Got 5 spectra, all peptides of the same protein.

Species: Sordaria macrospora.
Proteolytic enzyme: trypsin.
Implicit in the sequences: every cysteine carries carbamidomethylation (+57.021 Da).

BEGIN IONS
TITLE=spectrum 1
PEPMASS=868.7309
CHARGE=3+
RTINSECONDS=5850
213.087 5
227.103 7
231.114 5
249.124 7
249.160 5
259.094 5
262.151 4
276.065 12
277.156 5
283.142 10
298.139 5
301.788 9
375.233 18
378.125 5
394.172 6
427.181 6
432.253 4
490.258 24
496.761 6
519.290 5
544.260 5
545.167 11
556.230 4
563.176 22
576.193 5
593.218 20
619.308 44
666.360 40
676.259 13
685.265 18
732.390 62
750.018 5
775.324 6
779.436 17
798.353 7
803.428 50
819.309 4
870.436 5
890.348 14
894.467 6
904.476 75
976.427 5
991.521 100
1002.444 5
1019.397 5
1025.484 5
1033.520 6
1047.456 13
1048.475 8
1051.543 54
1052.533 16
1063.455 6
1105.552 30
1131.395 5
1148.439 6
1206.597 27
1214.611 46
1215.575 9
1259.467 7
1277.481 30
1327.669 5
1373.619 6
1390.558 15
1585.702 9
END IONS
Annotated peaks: 227.103 = internal-PE; 231.114 = internal-FT-H2O; 249.124 = internal-FT; 249.160 = internal-IY-CO; 259.094 = internal-EE; 277.156 = internal-IY; 298.139 = internal-PEA; 375.233 = y3; 378.125 = b3; 427.181 = internal-PEAE; 490.258 = y4; 576.193 = b5-NH3; 593.218 = b5; 619.308 = y5; 685.265 = internal-PEAEEE; 732.390 = y6; 803.428 = y7; 819.309 = b7; 890.348 = b8; 904.476 = y8; 1019.397 = b9; 1033.520 = y9-H2O; 1051.543 = y9; 1131.395 = b10-NH3; 1148.439 = b10; 1214.611 = y10; 1259.467 = b11-H2O; 1277.481 = b11; 1327.669 = y11; 1390.558 = b12
First choice: FDDTNPEAEEEIYFTAIEDTVR
Chance of being right: 90%
Not ruled out: -

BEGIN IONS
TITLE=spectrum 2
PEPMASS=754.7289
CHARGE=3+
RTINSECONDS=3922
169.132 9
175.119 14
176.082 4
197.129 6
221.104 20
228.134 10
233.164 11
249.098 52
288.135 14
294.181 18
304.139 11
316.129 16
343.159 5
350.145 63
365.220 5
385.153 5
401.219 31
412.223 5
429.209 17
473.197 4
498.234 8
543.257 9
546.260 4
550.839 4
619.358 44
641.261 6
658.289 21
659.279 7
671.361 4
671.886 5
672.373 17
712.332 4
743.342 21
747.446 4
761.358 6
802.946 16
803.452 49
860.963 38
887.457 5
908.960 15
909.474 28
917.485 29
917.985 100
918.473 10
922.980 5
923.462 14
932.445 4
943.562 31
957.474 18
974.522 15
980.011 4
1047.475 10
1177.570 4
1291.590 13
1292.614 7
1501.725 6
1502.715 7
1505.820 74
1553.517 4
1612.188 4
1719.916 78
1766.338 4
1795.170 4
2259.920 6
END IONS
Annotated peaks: 175.119 = y1; 288.135 = a3; 316.129 = b3; 343.159 = internal-LND; 365.220 = y6-H2O²⁺; 401.219 = a4; 429.209 = b4; 543.257 = b5; 619.358 = y5; 641.261 = b6-NH3; 658.289 = b6; 671.886 = y11²⁺; 747.446 = y6; 802.946 = y13²⁺; 908.960 = y15-NH3²⁺; 917.485 = y15²⁺; 943.562 = y8; 1505.820 = y12; 1719.916 = y14
First choice: [-17.0265]-QGFLNDVYNERPVKPVFTR
Chance of being right: 99%
Not ruled out: -

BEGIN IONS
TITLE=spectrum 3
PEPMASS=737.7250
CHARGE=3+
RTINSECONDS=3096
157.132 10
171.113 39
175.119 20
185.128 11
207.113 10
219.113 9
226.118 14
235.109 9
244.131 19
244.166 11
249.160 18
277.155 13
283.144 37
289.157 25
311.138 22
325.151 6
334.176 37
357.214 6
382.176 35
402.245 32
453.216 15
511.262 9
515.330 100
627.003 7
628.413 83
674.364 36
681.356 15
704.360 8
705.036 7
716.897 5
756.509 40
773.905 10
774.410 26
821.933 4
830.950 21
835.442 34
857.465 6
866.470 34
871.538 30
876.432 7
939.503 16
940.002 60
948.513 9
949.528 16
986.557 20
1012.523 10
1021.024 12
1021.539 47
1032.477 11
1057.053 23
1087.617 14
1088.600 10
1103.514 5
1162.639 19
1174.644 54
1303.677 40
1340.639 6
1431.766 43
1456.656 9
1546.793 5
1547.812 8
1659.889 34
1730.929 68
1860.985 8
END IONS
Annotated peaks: 157.132 = internal-AL-CO; 171.113 = b2; 175.119 = y1; 185.128 = internal-AL; 207.113 = internal-AY-CO; 219.113 = internal-FA; 235.109 = internal-AY; 244.131 = internal-DK; 283.144 = internal-YF-CO; 289.157 = y2; 311.138 = internal-YF; 334.176 = b3; 357.214 = internal-LDK; 382.176 = internal-AYF; 402.245 = y3; 453.216 = internal-AYFA; 515.330 = y4; 628.413 = y5; 756.509 = y6; 773.905 = y13²⁺; 821.933 = y14-NH3²⁺; 857.465 = y15-NH3²⁺; 871.538 = y7; 939.503 = y16²⁺; 986.557 = y8; 1012.523 = y17-NH3²⁺; 1021.024 = y17²⁺; 1087.617 = y9; 1174.644 = y10; 1303.677 = y11; 1340.639 = b12; 1431.766 = y12; 1546.793 = y13; 1659.889 = y14; 1730.929 = y15; 1860.985 = y16-NH3
First choice: VAYFALDKESTDDKIILNR
Chance of being right: 99%
Not ruled out: -

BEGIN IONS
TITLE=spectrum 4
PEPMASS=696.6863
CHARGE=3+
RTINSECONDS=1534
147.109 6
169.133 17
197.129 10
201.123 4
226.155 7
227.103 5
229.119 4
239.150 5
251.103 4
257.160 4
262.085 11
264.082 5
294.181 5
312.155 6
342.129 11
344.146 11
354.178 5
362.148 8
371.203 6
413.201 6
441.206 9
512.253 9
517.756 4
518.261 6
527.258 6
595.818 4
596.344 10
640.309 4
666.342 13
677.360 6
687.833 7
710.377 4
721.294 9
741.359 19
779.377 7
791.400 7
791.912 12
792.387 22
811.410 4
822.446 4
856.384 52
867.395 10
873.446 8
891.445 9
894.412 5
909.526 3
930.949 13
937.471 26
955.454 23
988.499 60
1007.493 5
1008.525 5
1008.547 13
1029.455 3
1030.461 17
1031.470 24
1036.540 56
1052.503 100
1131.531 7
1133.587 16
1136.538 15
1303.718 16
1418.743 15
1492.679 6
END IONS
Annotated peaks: 169.133 = internal-VP-CO; 197.129 = internal-VP; 226.155 = internal-PK; 227.103 = internal-PE; 239.150 = b2-H2O; 257.160 = b2; 294.181 = y2; 312.155 = internal-DVP; 342.129 = internal-PED; 344.146 = internal-EDV; 354.178 = b3-NH3; 371.203 = b3; 413.201 = internal-PVDT; 512.253 = y4; 517.756 = y9-H2O²⁺; 596.344 = b5; 640.309 = y5; 666.342 = internal-PKPEDV; 677.360 = y6-CH4SO; 741.359 = y6; 792.387 = y7-CH4SO; 822.446 = b7; 856.384 = y7; 937.471 = b8; 955.454 = y8; 1008.547 = a9; 1036.540 = b9; 1052.503 = y9; 1133.587 = b10
First choice: KQNPKPEDVPVDTQAM[+15.9949]FK
Chance of being right: 99%
Not ruled out: -

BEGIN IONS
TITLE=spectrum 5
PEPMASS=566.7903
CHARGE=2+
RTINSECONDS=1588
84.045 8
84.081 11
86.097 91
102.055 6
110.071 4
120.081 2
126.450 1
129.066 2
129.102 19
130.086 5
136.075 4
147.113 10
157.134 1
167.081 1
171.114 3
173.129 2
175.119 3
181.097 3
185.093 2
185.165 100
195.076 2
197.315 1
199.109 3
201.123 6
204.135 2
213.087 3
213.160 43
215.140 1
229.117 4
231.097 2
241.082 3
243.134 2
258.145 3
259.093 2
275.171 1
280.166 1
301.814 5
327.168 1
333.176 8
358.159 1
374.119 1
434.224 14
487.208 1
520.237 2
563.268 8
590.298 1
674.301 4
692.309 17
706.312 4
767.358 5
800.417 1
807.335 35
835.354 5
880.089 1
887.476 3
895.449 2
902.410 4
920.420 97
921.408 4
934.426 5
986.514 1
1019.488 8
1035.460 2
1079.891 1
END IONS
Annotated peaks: 84.045 = immonium E-H2O; 84.081 = immonium K-NH3; 86.097 = immonium L/I; 102.055 = immonium E; 129.102 = y1-H2O; 130.086 = y1-NH3; 147.113 = y1; 185.165 = a2; 201.123 = internal-LD-CO; 213.087 = internal-ET-H2O; 213.160 = b2; 229.117 = internal-LD; 231.097 = internal-ET; 241.082 = internal-EE-H2O; 258.145 = y2-H2O; 259.093 = internal-EE; 333.176 = y3; 358.159 = internal-LDE; 374.119 = internal-DEE; 434.224 = y4; 563.268 = y5; 674.301 = y6-H2O; 692.309 = y6; 807.335 = y7; 902.410 = y8-H2O; 920.420 = y8; 1019.488 = y9
First choice: LVLDEETGEK
Chance of being right: 99%
Not ruled out: -

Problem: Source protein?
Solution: glutamine--tRNA ligase (SMACR_03036, A0A8S8ZTZ8).

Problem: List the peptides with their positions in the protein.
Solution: LVLDEETGEK (26-35), KQNPKPEDVPVDTQAMFK (79-96), QGFLNDVYNERPVKPVFTR (97-115), FDDTNPEAEEEIYFTAIEDTVR (150-171), VAYFALDKESTDDKIILNR (622-640).

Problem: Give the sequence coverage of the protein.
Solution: 88/651 residues (14%).